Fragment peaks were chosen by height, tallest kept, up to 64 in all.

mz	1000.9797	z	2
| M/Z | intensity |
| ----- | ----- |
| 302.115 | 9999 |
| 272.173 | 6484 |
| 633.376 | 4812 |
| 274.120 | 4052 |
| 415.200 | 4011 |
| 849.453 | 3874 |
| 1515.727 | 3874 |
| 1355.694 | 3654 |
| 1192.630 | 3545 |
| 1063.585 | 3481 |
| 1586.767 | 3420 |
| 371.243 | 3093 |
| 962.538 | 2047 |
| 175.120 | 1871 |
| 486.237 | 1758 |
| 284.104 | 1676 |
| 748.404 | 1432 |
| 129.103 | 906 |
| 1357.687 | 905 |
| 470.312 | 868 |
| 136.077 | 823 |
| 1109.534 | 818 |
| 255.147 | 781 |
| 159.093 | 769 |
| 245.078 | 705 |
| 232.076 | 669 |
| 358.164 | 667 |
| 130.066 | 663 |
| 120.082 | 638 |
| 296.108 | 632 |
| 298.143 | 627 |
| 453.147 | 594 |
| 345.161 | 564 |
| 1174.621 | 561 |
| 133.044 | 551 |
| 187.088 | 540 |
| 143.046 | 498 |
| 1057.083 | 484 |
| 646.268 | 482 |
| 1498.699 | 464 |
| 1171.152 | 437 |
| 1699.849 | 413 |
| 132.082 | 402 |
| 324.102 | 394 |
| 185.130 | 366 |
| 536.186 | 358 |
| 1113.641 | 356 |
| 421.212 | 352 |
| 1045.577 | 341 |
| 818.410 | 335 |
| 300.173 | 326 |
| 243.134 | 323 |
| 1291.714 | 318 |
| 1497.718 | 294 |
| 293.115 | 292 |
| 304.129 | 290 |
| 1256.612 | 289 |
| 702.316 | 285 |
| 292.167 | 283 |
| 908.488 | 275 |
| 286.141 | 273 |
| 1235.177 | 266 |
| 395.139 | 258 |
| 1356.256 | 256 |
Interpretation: DWLAC[+57.0215]YETLTDYVVPR, 0.99
PTMs: carbamidomethylation on C5 | Elemental formula: C91H133N21O28S | Calculated mass: 1999.9350 Da | Share of listed intensity explained: 85% | Bond coverage: 14 of 15 | Species: Arabidopsis thaliana
Fragment annotation:
133.044: imm(C(cam))
136.077: imm(Y)
159.093: imm(W)
175.120: y1
185.130: internal-LA
232.076: internal-AC[+57.0215]
255.147: y2-17
272.173: y2
274.120: a2
284.104: b2-18
293.115: internal-YE
296.108: internal-C[+57.0215]Y-28
300.173: internal-WL
302.115: b2
324.102: internal-C[+57.0215]Y
345.161: internal-LAC[+57.0215]
371.243: y3
395.139: internal-AC[+57.0215]Y
415.200: b3
453.147: internal-C[+57.0215]YE
470.312: y4
486.237: b4
633.376: y5
646.268: b5
748.404: y6
849.453: y7
962.538: y8
1045.577: y9-18
1063.585: y9
1174.621: y10-18
1192.630: y10
1355.694: y11
1497.718: y12-18
1498.699: y12-17
1515.727: y12
1586.767: y13
1699.849: y14

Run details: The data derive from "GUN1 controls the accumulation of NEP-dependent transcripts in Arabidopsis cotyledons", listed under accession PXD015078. Material from Arabidopsis thaliana was analysed. The sample: strain: Col-0; genotype: wild type; material: seedlings (cotyledons); treatment: lincomycin; time: 6 days after sowing; extract: soluble protein fraction. The sample was digested using trypsin. Instrument = Q Exactive.